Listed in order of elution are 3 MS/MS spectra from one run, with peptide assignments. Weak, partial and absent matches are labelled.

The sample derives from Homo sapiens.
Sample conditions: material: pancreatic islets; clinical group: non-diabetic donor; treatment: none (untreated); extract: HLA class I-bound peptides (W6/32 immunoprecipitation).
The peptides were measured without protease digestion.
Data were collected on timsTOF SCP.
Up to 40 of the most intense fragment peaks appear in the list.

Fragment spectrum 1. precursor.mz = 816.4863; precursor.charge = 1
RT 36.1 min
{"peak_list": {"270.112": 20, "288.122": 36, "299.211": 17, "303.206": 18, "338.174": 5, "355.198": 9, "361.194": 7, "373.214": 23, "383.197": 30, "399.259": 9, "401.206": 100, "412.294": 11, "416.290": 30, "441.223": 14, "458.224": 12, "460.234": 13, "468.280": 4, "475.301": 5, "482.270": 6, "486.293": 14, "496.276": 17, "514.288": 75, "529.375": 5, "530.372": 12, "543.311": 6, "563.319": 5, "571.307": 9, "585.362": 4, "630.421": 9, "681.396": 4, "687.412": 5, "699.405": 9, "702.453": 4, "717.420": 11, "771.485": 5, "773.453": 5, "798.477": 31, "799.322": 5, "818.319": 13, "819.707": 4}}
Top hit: DATLIGKV
Confidence: uncertain
Lower-ranked matches: GETLLGKV - uncertain
Ions assigned, assuming the first: 401.206 b4, 514.288 b5, 288.122 b3, 798.477 p-18, 416.290 y4, 383.197 b4-18, 373.214 a4, 303.206 y3, 299.211 internal-IGK, 496.276 b5-18, 486.293 a5, 412.294 internal-LIGK, 571.307 b6, 399.259 y4-17, 699.405 b7, 630.421 y6, 543.311 a6, 529.375 y5, 681.396 b7-18

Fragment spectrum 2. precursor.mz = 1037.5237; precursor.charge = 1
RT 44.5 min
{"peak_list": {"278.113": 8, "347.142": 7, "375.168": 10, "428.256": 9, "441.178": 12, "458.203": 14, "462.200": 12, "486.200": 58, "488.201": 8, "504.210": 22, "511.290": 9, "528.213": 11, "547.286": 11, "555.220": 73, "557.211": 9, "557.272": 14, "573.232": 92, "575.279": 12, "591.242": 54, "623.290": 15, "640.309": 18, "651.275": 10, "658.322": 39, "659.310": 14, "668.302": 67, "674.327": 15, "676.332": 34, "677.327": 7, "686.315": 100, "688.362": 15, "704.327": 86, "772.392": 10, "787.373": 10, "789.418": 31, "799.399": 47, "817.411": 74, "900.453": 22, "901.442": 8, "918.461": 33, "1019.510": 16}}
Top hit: EPYNSILTT
Confidence: probable
Calculated mass: 1036.5077 Da | Precursor error: +8.4 ppm | Intensity explained: 67%
Ions assigned: 686.315 b6-18, 573.232 b5-18, 704.327 b6, 817.411 b7, 486.200 b4-18, 591.242 b5, 799.399 b7-18, 676.332 a6, 918.461 b8, 789.418 a7, 504.210 b4, 900.453 b8-18, 1019.510 p-18, 688.362 internal-PYNSIL, 462.200 internal-PYNS, 575.279 internal-PYNSI, 375.168 internal-PYN, 428.256 internal-NSIL, 901.442 b8-18+i, 278.113 internal-YN, 677.327 a6+i

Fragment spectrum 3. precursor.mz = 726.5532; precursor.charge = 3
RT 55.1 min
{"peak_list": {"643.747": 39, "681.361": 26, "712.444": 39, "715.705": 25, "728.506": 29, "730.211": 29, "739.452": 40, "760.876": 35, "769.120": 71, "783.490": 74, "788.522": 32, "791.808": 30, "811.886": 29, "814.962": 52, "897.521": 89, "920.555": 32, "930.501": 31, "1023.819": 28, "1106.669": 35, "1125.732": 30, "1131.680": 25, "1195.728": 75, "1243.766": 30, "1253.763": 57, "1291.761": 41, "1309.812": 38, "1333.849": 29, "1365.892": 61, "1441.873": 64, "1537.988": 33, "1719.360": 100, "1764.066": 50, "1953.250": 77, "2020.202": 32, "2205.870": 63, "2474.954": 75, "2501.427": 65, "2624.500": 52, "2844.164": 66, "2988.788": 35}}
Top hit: unknown